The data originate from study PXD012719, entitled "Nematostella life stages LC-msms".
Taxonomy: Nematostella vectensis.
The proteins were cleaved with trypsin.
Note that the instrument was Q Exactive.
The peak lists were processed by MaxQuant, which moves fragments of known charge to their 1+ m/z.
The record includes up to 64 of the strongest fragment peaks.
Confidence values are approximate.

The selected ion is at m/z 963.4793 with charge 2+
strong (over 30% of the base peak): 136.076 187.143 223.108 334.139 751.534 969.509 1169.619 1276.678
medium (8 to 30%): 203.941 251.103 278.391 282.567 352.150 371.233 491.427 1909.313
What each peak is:
ion	m/z
Y immonium	136.076
a2	223.108
b2	251.103
b3-H2O	334.139
b3	352.150
y9	969.509
y11	1169.619
Possible identities:
- SYTIEYSLDGALFTAFK (0.90)
Modifications: none
Molecular formula: C91H132N18O28
Error: -0.9 ppm
Share of listed intensity explained: 54%
Bond coverage: 4 of 16
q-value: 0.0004
Source protein: Uncharacterized protein (NEMVEDRAFT_v1g247592, A7SV43)
Species: Nematostella vectensis
Precursor neutral mass: 1924.944 Da
Stretches of unproven order: S1-Y2, I4-Y6, S7-L8, D9-K17